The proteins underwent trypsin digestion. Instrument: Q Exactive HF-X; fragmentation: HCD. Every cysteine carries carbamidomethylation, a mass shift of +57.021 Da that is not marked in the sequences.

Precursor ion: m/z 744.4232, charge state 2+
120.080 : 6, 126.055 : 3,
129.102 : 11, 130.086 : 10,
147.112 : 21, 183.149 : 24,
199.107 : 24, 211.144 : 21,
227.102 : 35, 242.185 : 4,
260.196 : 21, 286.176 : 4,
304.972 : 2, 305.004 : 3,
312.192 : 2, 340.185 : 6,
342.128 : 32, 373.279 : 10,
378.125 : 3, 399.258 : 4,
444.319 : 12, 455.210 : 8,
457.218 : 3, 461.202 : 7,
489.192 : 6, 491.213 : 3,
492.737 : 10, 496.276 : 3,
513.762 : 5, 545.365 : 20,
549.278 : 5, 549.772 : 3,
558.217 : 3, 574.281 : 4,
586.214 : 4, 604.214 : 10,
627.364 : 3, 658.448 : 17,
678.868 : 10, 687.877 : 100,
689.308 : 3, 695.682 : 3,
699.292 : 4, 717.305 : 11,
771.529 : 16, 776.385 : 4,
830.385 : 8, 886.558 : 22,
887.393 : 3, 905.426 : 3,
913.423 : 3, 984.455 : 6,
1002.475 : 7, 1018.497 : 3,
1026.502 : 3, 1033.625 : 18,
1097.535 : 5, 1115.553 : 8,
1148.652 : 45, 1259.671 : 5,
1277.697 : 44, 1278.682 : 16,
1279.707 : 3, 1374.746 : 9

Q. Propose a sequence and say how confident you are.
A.
* LPEDFDLLTAILK: 99%

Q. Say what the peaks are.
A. 120.080 [imm(F)], 129.102 [y1-H2O], 130.086 [y1-NH3], 147.112 [y1], 183.149 [a2], 199.107 [PE-CO internal], 211.144 [b2], 227.102 [PE internal], 242.185 [y2-H2O], 260.196 [y2], 286.176 [LTA internal], 312.192 [a3], 340.185 [b3], 342.128 [PED internal], 373.279 [y3], 378.125 [DFD internal], 399.258 [LLTA internal], 444.319 [y4], 455.210 [b4], 489.192 [PEDF internal], 491.213 [DFDL internal], 545.365 [y5], 658.448 [y6], 678.868 [y12-H2O^2], 687.877 [y12^2], 689.308 [a6], 699.292 [b6-H2O], 717.305 [b6], 771.529 [y7], 830.385 [b7], 886.558 [y8], 1026.502 [b9-H2O], 1033.625 [y9], 1115.553 [b10], 1148.652 [y10], 1259.671 [y11-H2O], 1277.697 [y11], 1374.746 [y12]

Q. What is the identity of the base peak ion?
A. m/z: 687.877 | Ion: y12^2 | Description: the last 12 residues (PEDFDLLTAILK), charge 2+

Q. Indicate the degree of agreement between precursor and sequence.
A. Since the calculated m/z is 744.4214, the error works out to +2.4 ppm.